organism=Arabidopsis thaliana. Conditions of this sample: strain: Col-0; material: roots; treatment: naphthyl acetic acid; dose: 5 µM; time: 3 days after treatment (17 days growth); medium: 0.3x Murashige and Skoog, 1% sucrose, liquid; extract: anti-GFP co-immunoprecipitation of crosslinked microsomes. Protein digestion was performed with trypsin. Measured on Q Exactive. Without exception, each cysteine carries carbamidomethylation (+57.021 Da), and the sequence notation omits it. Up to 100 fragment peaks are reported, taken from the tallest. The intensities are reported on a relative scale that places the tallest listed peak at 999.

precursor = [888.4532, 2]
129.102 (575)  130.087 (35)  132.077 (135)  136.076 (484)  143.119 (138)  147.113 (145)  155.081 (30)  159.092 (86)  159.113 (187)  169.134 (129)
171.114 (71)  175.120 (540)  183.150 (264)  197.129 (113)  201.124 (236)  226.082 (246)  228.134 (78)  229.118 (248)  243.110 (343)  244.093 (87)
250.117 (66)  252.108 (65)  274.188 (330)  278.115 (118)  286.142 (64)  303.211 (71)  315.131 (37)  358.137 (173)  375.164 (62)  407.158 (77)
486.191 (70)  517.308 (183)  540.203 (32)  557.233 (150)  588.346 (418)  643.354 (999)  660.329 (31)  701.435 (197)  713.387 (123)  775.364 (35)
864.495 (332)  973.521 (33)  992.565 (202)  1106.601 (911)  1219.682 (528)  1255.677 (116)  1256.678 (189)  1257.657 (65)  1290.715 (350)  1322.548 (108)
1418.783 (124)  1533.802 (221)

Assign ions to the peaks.
y1 at 175.120, y5 at 517.308, y6 at 588.346, y7 at 701.435, y8 at 864.495, y9 at 992.565, y10 at 1106.601, y11 at 1219.682, y12 at 1290.715, y13 at 1418.783, y14 at 1533.802, b2 at 243.110, b3 at 358.137, b4 at 486.191, b5 at 557.233, b2-NH3 at 226.082, b5-NH3 at 540.203, internal IN at 228.134, internal QD at 244.093, internal DQA at 315.131, immonium Y at 136.076

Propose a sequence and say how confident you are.
* NQDQAINQYIAGALTR (confidence 0.99)

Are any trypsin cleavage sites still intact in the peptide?
The peptide contains none.

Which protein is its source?
ZFYVE26-like TPR repeats domain-containing protein (C24_LOCUS8816, A0A5S9X165), residues 2193 to 2208; it is shared, with other genes numbering 5.

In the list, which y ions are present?
y1, y5, y6, y7, y8, y9, y10, y11, y12, y13 and y14.

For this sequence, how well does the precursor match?
The error is -2.5 ppm relative to the theoretical m/z of 888.4554.